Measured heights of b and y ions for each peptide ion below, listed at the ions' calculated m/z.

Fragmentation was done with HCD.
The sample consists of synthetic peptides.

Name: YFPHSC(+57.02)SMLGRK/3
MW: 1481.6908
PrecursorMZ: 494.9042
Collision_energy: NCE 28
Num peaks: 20
147.1128 2 y1
237.1634 1 y4²⁺
302.6836 1 y5²⁺
303.2139 1 y2
311.1390 8 b2
346.1996 1 y6²⁺
360.2354 4 y3
440.1763 1 b7²⁺
469.7310 3 y8²⁺
473.3195 6 y4
538.2604 16 y9²⁺
586.7868 100 y10²⁺
604.3599 2 y5
660.3210 7 y11²⁺
691.3920 2 y6
851.4226 2 y7
879.3454 1 b7
938.4547 9 y8
1010.3859 1 b8
1075.5135 1 y9

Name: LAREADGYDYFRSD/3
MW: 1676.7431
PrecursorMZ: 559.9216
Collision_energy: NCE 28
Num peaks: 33
134.0448 4 y1
185.1284 4 b2
221.0768 3 y2
262.6268 2 y4²⁺
271.1583 1 b5²⁺
328.6718 5 b6²⁺
341.2296 4 b3
344.1585 21 y5²⁺
357.1825 6 b7²⁺
377.1779 23 y3
401.6719 5 y6²⁺
438.7141 5 b8²⁺
470.2722 3 b4
483.2036 4 y7²⁺
496.2276 30 b9²⁺
511.7143 1 y8²⁺
524.2463 100 y4
541.3093 9 b5
577.7593 1 b10²⁺
656.3362 23 b6
687.3097 71 y5
713.3577 70 b7
729.3441 5 b12²⁺
747.3182 4 y12²⁺
772.8600 2 b13²⁺
782.8368 6 y13²⁺
802.3366 83 y6
876.4210 20 b8
965.4000 3 y7
991.4479 29 b9
1022.4214 2 y8
1137.4484 1 y9
1154.5112 2 b10

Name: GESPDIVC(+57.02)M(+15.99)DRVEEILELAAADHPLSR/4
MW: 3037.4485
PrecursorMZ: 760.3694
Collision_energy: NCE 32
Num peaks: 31
175.1190 46 y1
187.0713 100 b2
262.1510 11 y2
274.1034 30 b3
305.1770 26 y5²⁺
398.2090 17 y7²⁺
433.7276 28 y8²⁺
469.2462 25 y9²⁺
472.2878 74 y4
512.2790 7 y14³⁺
525.7881 26 y10²⁺
588.3160 8 y16³⁺
590.3094 24 y11²⁺
599.2672 8 b6
609.3467 74 y5
640.3497 7 y17³⁺
646.8515 16 y12²⁺
678.6920 11 y18³⁺
724.3737 34 y6
781.0474 43 y20³⁺
795.4108 51 y7
814.0701 43 y21³⁺
832.4361 11 y15²⁺
851.7648 23 y22³⁺
866.4479 82 y8
890.1072 33 y23³⁺
922.4581 40 y24³⁺
937.4850 68 y9
951.4688 12 y25³⁺
1050.5691 26 y10
1179.6117 20 y11

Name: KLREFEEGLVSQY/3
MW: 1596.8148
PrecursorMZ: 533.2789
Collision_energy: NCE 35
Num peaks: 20
182.0812 100 y1
242.1863 1 b2
264.1686 1 b4²⁺
310.1397 3 y2
337.7029 1 b5²⁺
397.1718 2 y3
398.2874 2 b3
402.2242 4 b6²⁺
466.7455 5 b7²⁺
495.2562 37 b8²⁺
551.7982 97 b9²⁺
601.3324 25 b10²⁺
644.8484 8 b11²⁺
674.3984 2 b5
708.8777 2 b12²⁺
803.4410 4 b6
932.4836 3 b7
989.5051 11 b8
1102.5891 15 b9
1201.6576 1 b10

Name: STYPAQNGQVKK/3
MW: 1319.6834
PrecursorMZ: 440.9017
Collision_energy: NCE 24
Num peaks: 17
147.1128 3 y1
189.0870 15 b2
275.2078 1 y2
352.1503 1 b3
374.2762 1 y3
401.2325 1 y7²⁺
436.7511 6 y8²⁺
485.2774 100 y9²⁺
502.3347 1 y4
520.2402 1 b5
559.3562 2 y5
566.8091 85 y10²⁺
617.3329 5 y11²⁺
673.3992 4 y6
801.4577 2 y7
872.4948 3 y8
969.5476 1 y9

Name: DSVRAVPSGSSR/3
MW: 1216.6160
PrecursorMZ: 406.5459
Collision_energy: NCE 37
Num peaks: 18
175.1190 33 y1
203.0663 7 b2
229.6215 10 b4²⁺
262.1510 9 y2
265.1401 5 b5²⁺
295.6483 15 y6²⁺
302.1347 2 b3
349.1830 9 y3
406.2045 51 y4
458.2358 79 b4
458.7516 1 y9²⁺
493.2365 100 y5
508.2858 4 y10²⁺
529.2729 76 b5
590.2892 73 y6
628.3413 37 b6
689.3577 1 y7
760.3948 2 y8

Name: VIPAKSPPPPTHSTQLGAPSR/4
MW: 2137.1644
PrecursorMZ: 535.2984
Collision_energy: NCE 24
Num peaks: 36
175.1190 1 y1
180.1055 2 y3²⁺
213.1598 16 b2
215.6241 1 y4²⁺
244.1348 1 y5²⁺
300.6768 1 y6²⁺
359.2037 5 y3
364.7061 1 y7²⁺
395.7447 1 b8²⁺
430.2408 2 y4
450.2371 1 y13³⁺
487.2623 8 y5
514.9390 2 y15³⁺
527.2755 1 y10²⁺
543.9496 1 y16³⁺
577.7993 1 y11²⁺
586.6479 3 y17³⁺
596.3766 1 b6
600.3464 2 y6
610.3270 1 y18³⁺
626.3256 7 y12²⁺
642.6779 100 y19³⁺
674.8521 11 y13²⁺
680.3726 1 y20³⁺
723.3784 5 y14²⁺
728.4050 1 y7
769.9199 1 b15²⁺
771.9048 16 y15²⁺
815.4208 7 y16²⁺
829.4526 1 y8
854.9727 1 b17²⁺
879.4683 1 y17²⁺
914.9869 1 y18²⁺
916.4847 1 y9
1348.6968 1 y13
1708.9381 1 b17

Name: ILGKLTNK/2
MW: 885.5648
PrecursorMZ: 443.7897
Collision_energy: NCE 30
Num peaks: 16
147.1128 9 y1
227.1754 18 b2
261.1557 6 y2
284.1969 1 b3
302.1949 2 y5²⁺
330.7056 11 y6²⁺
362.2034 14 y3
387.2476 38 y7²⁺
412.2918 4 b4
475.2875 15 y4
525.3759 2 b5
603.3824 5 y5
626.4236 1 b6
660.4039 100 y6
740.4665 1 b7
773.4880 39 y7

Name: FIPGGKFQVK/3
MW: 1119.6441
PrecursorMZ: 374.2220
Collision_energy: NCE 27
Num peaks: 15
147.1128 7 y1
246.1812 3 y2
261.1577 7 y4²⁺
261.1598 7 b2
325.2052 1 y5²⁺
353.7159 1 y6²⁺
374.2398 2 y3
382.2267 12 y7²⁺
430.7531 100 y8²⁺
521.3082 5 y4
649.4032 1 y5
706.4246 6 y6
747.4188 1 b7
763.4461 22 y7
860.4988 1 y8